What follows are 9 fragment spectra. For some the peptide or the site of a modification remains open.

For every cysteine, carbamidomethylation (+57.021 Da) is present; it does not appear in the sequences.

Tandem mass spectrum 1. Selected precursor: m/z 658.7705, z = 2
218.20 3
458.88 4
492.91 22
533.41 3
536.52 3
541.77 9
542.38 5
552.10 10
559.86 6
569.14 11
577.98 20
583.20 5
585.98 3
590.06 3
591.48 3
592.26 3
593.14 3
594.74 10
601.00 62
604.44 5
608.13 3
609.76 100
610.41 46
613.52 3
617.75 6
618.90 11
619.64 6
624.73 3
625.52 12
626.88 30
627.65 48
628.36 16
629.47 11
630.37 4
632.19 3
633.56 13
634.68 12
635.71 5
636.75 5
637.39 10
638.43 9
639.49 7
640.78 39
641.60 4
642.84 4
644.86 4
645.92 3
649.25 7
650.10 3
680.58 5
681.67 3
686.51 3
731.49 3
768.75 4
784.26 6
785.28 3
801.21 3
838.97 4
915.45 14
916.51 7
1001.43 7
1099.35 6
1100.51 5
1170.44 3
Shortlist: no peptide assigned

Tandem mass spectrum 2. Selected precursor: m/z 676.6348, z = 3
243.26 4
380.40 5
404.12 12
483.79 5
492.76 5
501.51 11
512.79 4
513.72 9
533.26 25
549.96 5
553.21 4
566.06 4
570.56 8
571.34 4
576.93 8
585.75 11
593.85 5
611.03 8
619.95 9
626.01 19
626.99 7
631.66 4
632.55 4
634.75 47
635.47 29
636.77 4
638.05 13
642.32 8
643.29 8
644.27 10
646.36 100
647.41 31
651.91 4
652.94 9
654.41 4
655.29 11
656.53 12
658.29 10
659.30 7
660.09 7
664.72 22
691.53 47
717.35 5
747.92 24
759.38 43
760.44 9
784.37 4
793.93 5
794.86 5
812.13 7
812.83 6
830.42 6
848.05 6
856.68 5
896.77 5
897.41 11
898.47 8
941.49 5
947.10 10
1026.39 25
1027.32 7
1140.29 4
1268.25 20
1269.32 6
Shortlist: not identified

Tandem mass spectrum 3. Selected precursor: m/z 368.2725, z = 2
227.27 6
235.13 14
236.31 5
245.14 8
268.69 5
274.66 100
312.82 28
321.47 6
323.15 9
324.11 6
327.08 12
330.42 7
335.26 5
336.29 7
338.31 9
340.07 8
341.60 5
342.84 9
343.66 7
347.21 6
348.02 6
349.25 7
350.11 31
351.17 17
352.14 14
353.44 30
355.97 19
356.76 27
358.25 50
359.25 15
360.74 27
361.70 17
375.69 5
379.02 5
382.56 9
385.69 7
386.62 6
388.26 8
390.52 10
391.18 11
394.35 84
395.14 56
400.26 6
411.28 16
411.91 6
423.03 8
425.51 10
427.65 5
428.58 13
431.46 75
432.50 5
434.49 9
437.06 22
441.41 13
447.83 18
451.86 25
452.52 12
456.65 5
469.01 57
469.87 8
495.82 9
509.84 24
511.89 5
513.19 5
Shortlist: unknown

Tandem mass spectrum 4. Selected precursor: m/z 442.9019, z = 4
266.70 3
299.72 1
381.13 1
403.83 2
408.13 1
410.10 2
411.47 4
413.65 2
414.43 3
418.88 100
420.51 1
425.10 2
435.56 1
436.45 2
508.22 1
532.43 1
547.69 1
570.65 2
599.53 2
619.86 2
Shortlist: unidentified

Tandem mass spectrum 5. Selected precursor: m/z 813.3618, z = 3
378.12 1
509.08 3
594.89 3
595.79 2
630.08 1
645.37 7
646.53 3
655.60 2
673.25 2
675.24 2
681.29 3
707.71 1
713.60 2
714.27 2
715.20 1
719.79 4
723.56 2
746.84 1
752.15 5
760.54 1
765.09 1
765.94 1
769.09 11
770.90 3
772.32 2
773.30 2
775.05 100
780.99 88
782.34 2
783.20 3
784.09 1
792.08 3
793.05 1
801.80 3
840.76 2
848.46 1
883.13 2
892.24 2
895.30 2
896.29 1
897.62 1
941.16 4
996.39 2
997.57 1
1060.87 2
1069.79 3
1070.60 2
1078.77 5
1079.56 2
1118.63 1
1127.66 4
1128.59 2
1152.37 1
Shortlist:
1. AIDEESLHTS[Phospho]SGDNEKPAVSSGK, tentative, 50%
2. AIDEESLHTSS[Phospho]GDNEKPAVSSGK, tentative, 40%
3. AIDEESLHT[Phospho]SSGDNEKPAVSSGK, doubtful, 10%
Fragment annotation (first sequence): precursor-H3PO4^3 = 780.99, b14^2 = 769.09, y21-H3PO4^2 = 1078.77, y21^3 = 752.15, y21^2 = 1127.66, y18^2 = 941.16, b14-H3PO4^2 = 719.79, y12^2 = 594.89, y16-H3PO4^2 = 792.08, b9 = 996.39, y15^2 = 772.32, y16^2 = 840.76, b9 M+1 = 997.57

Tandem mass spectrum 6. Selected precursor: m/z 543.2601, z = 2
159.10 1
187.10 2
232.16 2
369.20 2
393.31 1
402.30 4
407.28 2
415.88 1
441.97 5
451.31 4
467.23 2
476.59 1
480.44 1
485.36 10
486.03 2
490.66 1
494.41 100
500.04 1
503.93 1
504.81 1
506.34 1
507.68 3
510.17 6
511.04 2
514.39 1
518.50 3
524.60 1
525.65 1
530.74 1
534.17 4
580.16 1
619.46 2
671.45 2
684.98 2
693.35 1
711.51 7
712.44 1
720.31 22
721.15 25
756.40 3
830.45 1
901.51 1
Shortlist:
1. ALAHLLHGS[Phospho]S, confident, 98%
PTMs: phosphorylation on S9
Share of listed intensity explained: 54%
Fragment annotation: precursor-H3PO4^2 = 494.41, b9-H3PO4^2 = 441.97, y8^2 = 451.31, y8-H3PO4^2 = 402.30, precursor-H2O^2 = 534.17, b7 = 756.40, y9^2 = 507.68, y4 = 467.23, y4-H3PO4 = 369.20, y3-H3PO4 = 232.16

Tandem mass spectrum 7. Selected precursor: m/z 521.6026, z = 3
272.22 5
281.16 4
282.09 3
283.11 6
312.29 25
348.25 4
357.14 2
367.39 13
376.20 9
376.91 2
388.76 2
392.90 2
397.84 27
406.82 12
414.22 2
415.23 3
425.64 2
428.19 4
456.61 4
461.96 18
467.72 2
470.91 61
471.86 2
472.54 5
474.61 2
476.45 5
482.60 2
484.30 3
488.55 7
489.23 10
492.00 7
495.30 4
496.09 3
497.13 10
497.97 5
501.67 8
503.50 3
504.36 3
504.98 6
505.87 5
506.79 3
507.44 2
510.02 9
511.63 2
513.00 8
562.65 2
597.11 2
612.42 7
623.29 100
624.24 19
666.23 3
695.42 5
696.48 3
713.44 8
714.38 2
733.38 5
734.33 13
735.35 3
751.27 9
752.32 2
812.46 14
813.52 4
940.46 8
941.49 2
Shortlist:
1. KSPTVVTVQPSS[Phospho]PR, fairly confident, 90%
2. KSPTVVTVQPS[Phospho]SPR, doubtful, 10%
PTMs: phosphorylation on S12
Share of listed intensity explained: 68%
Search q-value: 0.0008
Fragment annotation (first sequence): y5 = 623.29, b9^2 = 470.91, b8-H2O^2 = 397.84, y5^2 = 312.29, y5 M+1 = 624.24, b9-H2O^2 = 461.96, b8 = 812.46, y6-NH3 = 734.33, b8^2 = 406.82, precursor-H3PO4^3 = 489.23, y6 = 751.27, y6^2 = 376.20, b9 = 940.46, b7 = 713.44, b6 = 612.42, y2 = 272.22, y4-H3PO4 = 428.19, b5-H2O = 495.30, b8 M+1 = 813.52, y6-NH3 M+1 = 735.35, b9 M+1 = 941.49, b7 M+1 = 714.38, b4 = 414.22

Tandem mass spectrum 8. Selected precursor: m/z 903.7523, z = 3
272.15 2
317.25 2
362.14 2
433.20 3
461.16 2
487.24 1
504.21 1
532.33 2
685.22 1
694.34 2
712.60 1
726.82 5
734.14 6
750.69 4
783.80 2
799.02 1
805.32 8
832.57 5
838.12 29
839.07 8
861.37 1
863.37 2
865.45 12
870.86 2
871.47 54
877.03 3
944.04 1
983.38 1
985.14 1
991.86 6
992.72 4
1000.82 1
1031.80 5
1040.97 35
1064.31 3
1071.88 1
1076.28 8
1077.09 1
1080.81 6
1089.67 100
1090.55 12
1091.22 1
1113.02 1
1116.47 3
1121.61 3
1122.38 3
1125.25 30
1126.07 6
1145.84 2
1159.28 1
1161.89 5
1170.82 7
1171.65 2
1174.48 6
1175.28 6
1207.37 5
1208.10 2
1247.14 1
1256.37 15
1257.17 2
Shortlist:
1. VVYVAPPRPPS[Phospho]PVREGSEEGSS[Phospho]PR, leaning, 75%
2. VVYVAPPRPPS[Phospho]PVREGSEEGS[Phospho]SPR, doubtful, 15%
Source protein: Vesicle-associated protein 1-2 (PVA12, Q9SHC8)
Fragment annotation (first sequence): y19^2 = 1089.67, precursor-H3PO4^3 = 871.47, y18^2 = 1040.97, y20^2 = 1125.25, y22^3 or y23-H3PO4^3 = 838.12, y22^2 = 1256.37, b8-NH3 or y16-H3PO4^2 = 865.45, y20-H3PO4^2 = 1076.28, b22-H3PO4^2 = 1170.82, y18-H3PO4^2 = 991.86, y13^2 = 734.14, y21^2 = 1174.48, y19^3 = 726.82, y22-H3PO4^2 = 1207.37, b19^2 = 1064.31, b5 = 532.33, b3 = 362.14

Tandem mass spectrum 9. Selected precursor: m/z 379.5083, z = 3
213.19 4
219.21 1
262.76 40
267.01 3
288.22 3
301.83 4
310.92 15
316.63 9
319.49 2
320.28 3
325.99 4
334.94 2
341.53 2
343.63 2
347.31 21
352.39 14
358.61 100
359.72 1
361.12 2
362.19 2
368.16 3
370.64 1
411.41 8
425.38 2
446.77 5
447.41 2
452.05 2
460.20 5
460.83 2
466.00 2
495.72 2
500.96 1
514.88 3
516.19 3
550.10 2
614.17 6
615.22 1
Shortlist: not identified

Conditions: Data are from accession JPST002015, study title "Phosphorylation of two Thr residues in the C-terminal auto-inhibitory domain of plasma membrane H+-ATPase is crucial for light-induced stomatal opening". The sample under study is from Arabidopsis thaliana. Proteolysis: trypsin. The mass spectrometer was LTQ Orbitrap. Fragment masses are of low resolution, good to about 0.5 m/z.